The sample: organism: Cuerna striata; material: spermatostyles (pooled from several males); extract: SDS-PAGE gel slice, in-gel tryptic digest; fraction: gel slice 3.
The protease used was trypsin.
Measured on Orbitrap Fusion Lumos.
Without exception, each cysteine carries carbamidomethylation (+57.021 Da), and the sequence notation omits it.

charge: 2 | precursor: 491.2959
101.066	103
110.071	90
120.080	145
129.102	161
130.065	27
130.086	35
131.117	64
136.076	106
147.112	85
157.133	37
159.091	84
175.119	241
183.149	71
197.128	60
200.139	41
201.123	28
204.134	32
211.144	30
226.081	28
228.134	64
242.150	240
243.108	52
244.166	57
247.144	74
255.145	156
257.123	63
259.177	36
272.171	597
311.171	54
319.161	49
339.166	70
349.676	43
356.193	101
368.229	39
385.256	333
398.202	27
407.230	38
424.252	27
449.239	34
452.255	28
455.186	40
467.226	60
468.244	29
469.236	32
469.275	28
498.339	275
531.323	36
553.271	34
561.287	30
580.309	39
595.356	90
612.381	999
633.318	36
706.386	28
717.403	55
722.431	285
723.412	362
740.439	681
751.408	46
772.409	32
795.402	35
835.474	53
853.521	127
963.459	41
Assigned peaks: 612.38 y(5) | 740.44 y(6) | 272.17 y(2) | 723.41 y(6)-NH3 | 385.26 y(3) | 498.34 y(4) | 175.12 y(1) | 242.15 b(3) | 255.15 y(2)-NH3 | 853.52 y(7) | 356.19 internal LQN | 595.36 y(5)-NH3 | 183.15 internal IP-CO | 228.13 internal NI | 467.23 b(5)-NH3 | 243.11 internal QN | 200.14 internal NI-CO | 368.23 y(3)-NH3 | 580.31 b(6)-NH3 | 211.14 internal IP | 469.28 internal LQNI
Proposed sequence: GALQNIIPR
Confidence: 0.99
Chemical formula: C43H76N14O12
Monoisotopic mass: 980.5767 Da
Share of listed intensity explained: 65%
Neutral mass: 980.577 Da